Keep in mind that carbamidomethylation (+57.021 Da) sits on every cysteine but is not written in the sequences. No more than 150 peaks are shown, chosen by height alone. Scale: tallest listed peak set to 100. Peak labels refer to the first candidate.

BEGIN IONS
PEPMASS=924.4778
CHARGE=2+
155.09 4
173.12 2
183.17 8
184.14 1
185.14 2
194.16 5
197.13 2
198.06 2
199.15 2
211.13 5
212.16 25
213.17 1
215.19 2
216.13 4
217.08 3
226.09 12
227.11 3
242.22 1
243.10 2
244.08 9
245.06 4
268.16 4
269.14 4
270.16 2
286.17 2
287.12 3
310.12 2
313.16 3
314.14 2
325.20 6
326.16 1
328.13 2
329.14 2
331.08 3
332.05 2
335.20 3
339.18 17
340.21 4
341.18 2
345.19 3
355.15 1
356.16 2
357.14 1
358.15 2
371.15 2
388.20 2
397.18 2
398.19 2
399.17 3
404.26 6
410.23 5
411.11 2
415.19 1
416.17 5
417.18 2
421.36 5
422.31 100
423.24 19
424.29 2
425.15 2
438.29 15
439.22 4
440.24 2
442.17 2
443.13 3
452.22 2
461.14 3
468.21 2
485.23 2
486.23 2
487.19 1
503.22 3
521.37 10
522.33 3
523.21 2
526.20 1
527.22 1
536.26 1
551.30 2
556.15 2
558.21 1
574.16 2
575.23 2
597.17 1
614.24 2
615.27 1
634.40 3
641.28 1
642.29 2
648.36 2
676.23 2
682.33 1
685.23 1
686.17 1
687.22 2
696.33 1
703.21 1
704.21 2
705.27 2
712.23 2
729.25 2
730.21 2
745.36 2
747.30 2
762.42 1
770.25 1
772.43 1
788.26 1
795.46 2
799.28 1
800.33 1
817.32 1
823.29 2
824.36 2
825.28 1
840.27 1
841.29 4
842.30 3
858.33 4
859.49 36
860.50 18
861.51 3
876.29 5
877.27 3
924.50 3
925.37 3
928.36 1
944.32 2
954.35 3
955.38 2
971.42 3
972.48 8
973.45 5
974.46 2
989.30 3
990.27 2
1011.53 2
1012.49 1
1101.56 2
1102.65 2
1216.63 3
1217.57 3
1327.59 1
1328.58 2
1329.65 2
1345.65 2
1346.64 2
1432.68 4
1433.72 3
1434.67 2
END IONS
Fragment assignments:
212.16 y2
325.20 y3
422.31 y4
521.37 y5
634.40 y6
859.49 y8
551.30 y10^2+
1216.63 y11
1432.68 y13
173.12 b2
287.12 b3
416.17 b4
503.22 b5
747.30 b7
876.29 b8
989.30 b9
194.16 y2-H2O
404.26 y4-H2O
398.19 b4-H2O
399.17 b4-NH3
614.24 b6-H2O
858.33 b8-H2O
971.42 b9-H2O
388.20 a4
417.18 b4 iso1
423.24 y4 iso1
522.33 y5 iso1
860.50 y8 iso1
877.27 b8 iso1
990.27 b9 iso1
1433.72 y13 iso1
Best candidate: ATNESEDEIPQLVPIGK[+8.0142]
Posterior probability: 99%
Not ruled out: none close
Elemental formula: C73[13C]6H130N18[15N]2O30
Explained intensity: 49%
Protein match: Ribosomal L1 domain-containing protein 1 (RSL1D1, O76021)
Location: 357-373

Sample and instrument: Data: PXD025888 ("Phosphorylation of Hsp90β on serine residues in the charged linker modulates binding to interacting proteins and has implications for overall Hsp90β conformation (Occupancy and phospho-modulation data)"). Organism(s): Homo sapiens. The spectra were recorded on Orbitrap Fusion. Fragment masses are of low resolution, good to about 0.5 m/z.